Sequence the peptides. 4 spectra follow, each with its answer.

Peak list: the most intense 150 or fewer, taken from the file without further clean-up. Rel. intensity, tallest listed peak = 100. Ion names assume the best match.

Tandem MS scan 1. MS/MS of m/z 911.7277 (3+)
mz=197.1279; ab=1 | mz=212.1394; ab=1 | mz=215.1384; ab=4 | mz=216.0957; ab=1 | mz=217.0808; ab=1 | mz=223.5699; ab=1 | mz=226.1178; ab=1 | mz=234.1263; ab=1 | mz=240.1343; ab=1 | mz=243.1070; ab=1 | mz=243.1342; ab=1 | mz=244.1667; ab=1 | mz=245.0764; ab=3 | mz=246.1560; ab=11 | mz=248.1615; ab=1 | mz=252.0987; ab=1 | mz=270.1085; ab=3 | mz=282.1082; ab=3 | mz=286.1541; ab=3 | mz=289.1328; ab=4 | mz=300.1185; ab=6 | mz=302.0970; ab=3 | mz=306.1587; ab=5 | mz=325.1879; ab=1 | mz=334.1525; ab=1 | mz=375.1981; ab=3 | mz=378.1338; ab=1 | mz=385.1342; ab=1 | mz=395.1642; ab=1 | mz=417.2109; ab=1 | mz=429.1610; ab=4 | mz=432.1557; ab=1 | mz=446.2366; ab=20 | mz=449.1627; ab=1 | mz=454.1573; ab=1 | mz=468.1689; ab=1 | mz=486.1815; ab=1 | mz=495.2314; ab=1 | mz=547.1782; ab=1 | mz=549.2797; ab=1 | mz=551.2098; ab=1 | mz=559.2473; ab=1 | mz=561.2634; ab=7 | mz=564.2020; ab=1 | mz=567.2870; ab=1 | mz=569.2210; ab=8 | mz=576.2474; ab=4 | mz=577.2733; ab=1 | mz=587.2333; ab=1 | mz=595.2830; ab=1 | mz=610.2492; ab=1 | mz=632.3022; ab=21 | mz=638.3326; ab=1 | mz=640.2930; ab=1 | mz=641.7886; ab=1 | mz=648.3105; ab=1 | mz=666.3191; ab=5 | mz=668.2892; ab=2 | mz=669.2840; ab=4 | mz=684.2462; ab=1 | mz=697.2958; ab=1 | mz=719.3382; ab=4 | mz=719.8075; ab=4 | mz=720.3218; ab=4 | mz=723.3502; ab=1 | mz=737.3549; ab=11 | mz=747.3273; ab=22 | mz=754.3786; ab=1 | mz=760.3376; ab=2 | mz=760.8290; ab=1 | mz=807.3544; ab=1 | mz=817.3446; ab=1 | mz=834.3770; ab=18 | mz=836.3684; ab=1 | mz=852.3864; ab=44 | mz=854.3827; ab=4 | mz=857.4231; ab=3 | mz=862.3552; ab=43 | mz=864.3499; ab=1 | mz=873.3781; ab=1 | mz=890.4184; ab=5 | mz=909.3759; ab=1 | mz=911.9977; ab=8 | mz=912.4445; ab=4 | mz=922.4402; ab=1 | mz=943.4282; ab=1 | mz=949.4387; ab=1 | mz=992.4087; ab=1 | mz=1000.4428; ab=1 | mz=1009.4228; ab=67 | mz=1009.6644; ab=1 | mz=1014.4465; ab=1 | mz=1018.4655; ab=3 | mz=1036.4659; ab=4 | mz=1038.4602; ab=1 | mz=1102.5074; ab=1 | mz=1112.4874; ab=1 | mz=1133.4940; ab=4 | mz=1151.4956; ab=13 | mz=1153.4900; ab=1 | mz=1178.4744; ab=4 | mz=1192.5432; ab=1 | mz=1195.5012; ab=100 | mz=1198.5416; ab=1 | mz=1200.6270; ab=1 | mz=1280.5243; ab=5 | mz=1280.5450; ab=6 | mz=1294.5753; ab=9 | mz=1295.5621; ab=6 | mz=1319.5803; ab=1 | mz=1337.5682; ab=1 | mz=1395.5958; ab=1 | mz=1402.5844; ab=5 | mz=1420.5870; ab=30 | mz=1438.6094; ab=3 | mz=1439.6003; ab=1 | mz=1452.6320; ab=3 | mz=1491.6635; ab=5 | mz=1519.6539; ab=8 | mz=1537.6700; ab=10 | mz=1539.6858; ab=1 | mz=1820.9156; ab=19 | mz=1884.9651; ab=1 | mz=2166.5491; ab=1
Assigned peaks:
m/z 246.1560: y2
m/z 375.1981: y3
m/z 446.2366: y4
m/z 561.2634: y5
m/z 632.3022: y6
m/z 747.3273: y7
m/z 862.3552: y8
m/z 1009.4228: y9
m/z 1195.5012: y10
m/z 1294.5753: y11
m/z 1452.6320: y13
m/z 243.1342: b2
m/z 595.2830: b5
m/z 666.3191: b6
m/z 737.3549: b7
m/z 852.3864: b8
m/z 949.4387: b9
m/z 1036.4659: b10
m/z 1151.4956: b11
m/z 576.2474: b11^2
m/z 1280.5450: b12
m/z 1337.5682: b13
m/z 669.2840: b13^2
m/z 1438.6094: b14
m/z 719.8075: b14^2
m/z 1537.6700: b15
m/z 1178.4744: y10-NH3
m/z 577.2733: b5-H2O
m/z 648.3105: b6-H2O
m/z 834.3770: b8-H2O
m/z 1018.4655: b10-H2O
m/z 1133.4940: b11-H2O
m/z 1420.5870: b14-H2O
m/z 1519.6539: b15-H2O
m/z 760.3376: b15-H2O^2
m/z 760.8290: b15-NH3^2
m/z 215.1384: a2
m/z 567.2870: a5
m/z 216.0957: int. TN
m/z 217.0808: int. DE-CO
m/z 245.0764: int. DE
m/z 282.1082: int. DPS-H2O
m/z 286.1541: int. VW
m/z 300.1185: int. DPS
m/z 302.0970: int. DEG
m/z 306.1587: int. WF-CO
m/z 334.1525: int. WF
m/z 395.1642: int. HAAD
m/z 429.1610: int. PSDE
m/z 486.1815: int. PSDEG
m/z 587.2333: int. PSDEGT
m/z 1439.6003: b14 13C
Ranked matches: {"ELTNHAADPSDEGTVWFDDADAEAR with an M+1 precursor": "99%"}

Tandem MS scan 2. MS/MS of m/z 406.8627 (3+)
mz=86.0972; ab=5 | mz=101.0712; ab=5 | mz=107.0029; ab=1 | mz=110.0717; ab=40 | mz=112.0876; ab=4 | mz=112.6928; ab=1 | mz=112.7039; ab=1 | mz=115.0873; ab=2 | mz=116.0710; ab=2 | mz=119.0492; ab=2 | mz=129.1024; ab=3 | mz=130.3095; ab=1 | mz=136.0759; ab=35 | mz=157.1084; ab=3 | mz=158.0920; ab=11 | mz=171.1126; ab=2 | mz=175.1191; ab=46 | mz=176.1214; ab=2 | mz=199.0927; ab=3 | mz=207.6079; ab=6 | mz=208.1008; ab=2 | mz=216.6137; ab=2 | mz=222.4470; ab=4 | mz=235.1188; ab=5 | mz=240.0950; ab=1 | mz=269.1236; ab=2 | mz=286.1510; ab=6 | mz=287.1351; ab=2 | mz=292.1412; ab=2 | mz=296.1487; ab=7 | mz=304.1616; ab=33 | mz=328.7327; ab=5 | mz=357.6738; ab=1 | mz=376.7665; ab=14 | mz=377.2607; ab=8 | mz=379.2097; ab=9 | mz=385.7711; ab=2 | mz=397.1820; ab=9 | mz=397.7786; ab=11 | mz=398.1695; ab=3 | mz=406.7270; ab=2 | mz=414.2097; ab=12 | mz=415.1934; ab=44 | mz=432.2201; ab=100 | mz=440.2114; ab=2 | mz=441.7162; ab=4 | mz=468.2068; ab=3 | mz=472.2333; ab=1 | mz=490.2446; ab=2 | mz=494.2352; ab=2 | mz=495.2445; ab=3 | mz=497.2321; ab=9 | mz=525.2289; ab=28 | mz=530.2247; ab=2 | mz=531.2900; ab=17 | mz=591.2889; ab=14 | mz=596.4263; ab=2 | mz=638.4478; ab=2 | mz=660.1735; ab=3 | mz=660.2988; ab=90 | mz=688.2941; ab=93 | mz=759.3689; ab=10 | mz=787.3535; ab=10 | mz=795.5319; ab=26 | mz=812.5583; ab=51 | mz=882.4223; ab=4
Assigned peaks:
m/z 175.1191: y1
m/z 379.2097: y3
m/z 494.2352: y4
m/z 591.2889: y5
m/z 296.1487: y5^2
m/z 882.4223: y8
m/z 441.7162: y8^2
m/z 235.1188: b2
m/z 490.2446: b5
m/z 157.1084: y1-H2O
m/z 158.0920: y1-NH3
m/z 472.2333: b5-H2O
m/z 110.0717: imm. H
m/z 112.0876: imm. R-NH3
m/z 176.1214: y1 13C
Ranked matches: {"HPTPGHPDGFR with an M+1 precursor": "90%"}

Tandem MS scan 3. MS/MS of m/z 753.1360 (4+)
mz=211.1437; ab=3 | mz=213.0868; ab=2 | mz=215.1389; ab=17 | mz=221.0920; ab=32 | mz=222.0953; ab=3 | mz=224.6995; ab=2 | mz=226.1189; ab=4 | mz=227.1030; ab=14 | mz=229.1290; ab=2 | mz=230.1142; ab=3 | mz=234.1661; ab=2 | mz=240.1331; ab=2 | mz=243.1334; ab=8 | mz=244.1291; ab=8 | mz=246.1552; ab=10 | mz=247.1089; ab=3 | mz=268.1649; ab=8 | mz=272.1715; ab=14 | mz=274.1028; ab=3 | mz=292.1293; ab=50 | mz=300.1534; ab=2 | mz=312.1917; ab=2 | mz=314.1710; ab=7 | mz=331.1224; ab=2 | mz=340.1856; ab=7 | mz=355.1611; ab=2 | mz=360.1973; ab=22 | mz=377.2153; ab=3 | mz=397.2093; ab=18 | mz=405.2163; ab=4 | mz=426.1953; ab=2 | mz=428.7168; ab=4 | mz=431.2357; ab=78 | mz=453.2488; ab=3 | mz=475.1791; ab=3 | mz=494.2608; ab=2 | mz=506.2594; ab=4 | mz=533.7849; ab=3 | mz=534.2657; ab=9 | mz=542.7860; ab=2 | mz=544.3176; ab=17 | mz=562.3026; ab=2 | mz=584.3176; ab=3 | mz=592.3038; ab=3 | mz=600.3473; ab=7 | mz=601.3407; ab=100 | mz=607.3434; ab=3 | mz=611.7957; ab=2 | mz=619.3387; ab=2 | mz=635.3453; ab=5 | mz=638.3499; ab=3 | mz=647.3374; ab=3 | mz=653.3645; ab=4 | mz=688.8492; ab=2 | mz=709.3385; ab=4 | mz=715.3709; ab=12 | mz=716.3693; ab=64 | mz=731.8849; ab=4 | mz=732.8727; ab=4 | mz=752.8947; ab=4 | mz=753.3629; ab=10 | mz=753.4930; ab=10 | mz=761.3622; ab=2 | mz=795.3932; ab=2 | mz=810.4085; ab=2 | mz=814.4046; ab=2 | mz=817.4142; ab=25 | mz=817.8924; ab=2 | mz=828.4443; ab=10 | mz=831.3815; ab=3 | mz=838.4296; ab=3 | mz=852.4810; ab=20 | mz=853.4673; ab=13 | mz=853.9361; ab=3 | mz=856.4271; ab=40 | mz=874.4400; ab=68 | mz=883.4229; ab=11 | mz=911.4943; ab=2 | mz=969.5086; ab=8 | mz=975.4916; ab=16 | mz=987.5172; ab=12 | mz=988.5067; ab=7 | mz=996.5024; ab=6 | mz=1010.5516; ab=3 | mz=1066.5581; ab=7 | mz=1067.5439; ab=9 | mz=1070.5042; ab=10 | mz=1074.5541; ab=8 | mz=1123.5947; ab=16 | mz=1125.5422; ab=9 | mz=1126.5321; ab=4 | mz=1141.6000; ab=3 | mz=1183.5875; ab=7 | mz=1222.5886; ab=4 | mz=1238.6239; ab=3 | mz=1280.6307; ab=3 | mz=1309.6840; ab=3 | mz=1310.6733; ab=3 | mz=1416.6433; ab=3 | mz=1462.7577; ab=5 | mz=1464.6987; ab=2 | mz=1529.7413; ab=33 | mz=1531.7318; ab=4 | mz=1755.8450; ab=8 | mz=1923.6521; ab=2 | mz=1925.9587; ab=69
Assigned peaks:
m/z 246.1552: y2
m/z 360.1973: y3
m/z 431.2357: y4
m/z 544.3176: y5
m/z 601.3407: y6
m/z 716.3693: y7
m/z 817.4142: y8
m/z 874.4400: y9
m/z 987.5172: y10
m/z 494.2608: y10^2
m/z 542.7860: y11^2
m/z 1141.6000: y12
m/z 1238.6239: y23^2
m/z 221.0920: b2
m/z 292.1293: b3
m/z 405.2163: b4
m/z 534.2657: b5
m/z 647.3374: b6
m/z 810.4085: b7
m/z 1416.6433: b12
m/z 1529.7413: b13
m/z 1755.8450: b15
m/z 1925.9587: b17
m/z 229.1290: y2-NH3
m/z 584.3176: y6-NH3
m/z 856.4271: y9-H2O
m/z 428.7168: y9-H2O^2
m/z 969.5086: y10-H2O
m/z 1066.5581: y11-H2O
m/z 1067.5439: y11-NH3
m/z 533.7849: y11-H2O^2
m/z 1123.5947: y12-H2O
m/z 562.3026: y12-H2O^2
m/z 619.3387: y13-NH3^2
m/z 1462.7577: y15-H2O
m/z 731.8849: y15-H2O^2
m/z 377.2153: a4
m/z 506.2594: a5
m/z 211.1437: int. LP
m/z 215.1389: int. LE-CO
m/z 227.1030: int. PE
m/z 243.1334: int. LE
m/z 268.1649: int. LGP
m/z 274.1028: int. GTN[Deamidated]
m/z 300.1534: int. ELG
m/z 314.1710: int. ALE
m/z 331.1224: int. GTN[Deamidated]G
m/z 340.1856: int. LPE
m/z 397.2093: int. PELG
m/z 607.3434: int. PELGPI
m/z 222.0953: b2 13C
Ranked matches: {"GYALELYQGHFHLPELGPIGTN[Deamidated]GLANAR": "99%"}

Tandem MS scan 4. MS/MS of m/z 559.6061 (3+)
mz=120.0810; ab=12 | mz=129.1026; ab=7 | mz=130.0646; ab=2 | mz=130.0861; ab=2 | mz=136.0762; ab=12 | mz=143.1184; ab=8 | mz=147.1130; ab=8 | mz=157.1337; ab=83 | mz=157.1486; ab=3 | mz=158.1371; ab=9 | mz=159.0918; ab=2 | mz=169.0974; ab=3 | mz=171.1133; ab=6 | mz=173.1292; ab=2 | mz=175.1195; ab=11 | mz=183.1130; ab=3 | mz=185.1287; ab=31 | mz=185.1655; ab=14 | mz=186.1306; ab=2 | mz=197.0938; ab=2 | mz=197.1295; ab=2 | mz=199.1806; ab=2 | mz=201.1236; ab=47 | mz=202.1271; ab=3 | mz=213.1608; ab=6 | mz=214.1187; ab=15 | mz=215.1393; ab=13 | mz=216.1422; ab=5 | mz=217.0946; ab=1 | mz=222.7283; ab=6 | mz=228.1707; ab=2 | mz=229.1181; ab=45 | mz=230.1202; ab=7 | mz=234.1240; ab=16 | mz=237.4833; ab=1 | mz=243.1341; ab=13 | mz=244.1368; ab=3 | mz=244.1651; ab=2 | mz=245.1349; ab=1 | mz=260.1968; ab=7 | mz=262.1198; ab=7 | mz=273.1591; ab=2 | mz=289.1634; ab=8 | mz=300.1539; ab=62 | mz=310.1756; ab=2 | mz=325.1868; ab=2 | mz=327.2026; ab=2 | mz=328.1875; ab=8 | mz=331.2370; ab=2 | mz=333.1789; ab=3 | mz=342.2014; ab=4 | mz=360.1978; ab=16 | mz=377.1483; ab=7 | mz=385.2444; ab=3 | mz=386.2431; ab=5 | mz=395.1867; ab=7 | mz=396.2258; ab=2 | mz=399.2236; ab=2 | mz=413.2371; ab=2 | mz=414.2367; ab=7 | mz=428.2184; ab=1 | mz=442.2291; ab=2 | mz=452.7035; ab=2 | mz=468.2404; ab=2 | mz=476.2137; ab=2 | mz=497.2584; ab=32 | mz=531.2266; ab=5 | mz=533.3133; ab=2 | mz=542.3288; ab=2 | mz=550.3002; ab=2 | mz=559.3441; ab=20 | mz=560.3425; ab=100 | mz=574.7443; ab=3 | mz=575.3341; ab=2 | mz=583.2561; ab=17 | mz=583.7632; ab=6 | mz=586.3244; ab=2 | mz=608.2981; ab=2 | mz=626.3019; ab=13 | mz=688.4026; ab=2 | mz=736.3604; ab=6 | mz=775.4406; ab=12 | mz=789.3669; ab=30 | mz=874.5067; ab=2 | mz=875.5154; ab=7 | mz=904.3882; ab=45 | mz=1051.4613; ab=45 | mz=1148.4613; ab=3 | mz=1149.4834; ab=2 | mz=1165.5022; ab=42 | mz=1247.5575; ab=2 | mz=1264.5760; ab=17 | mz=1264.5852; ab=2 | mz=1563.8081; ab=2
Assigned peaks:
m/z 175.1195: y1
m/z 289.1634: y2
m/z 360.1978: y3
m/z 497.2584: y4
m/z 626.3019: y5
m/z 789.3669: y6
m/z 395.1867: y6^2
m/z 904.3882: y7
m/z 452.7035: y7^2
m/z 1051.4613: y8
m/z 1165.5022: y9
m/z 583.2561: y9^2
m/z 1264.5760: y10
m/z 185.1287: b2
m/z 300.1539: b3
m/z 413.2371: b4
m/z 608.2981: y5-H2O
m/z 574.7443: y9-NH3^2
m/z 1247.5575: y10-NH3
m/z 157.1337: a2
m/z 385.2444: a4
m/z 185.1655: int. LV-CO
m/z 201.1236: int. LD-CO
m/z 213.1608: int. LV
m/z 214.1187: int. VN
m/z 229.1181: int. LD
m/z 234.1240: int. NF-CO
m/z 262.1198: int. NF
m/z 327.2026: int. LVN
m/z 328.1875: int. DLV
m/z 342.2014: int. LDL
m/z 377.1483: int. NFD
m/z 442.2291: int. DLVN
m/z 476.2137: int. VNFD
m/z 120.0810: imm. F
m/z 136.0762: imm. Y
m/z 158.1371: a2 13C
m/z 186.1306: b2 13C
m/z 202.1271: int. LD-CO 13C
m/z 230.1202: int. LD 13C
m/z 583.7632: y9^2 13C
Ranked matches: {"ALDLVNFDYEHANR": "99%"}

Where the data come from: The sample comes from Verticillium dahliae JR2. Enzyme used for proteolysis: trypsin. For these measurements the instrument was Q Exactive HF. Multiply charged fragments may be listed at their singly charged m/z, since the data were charge-deconvoluted.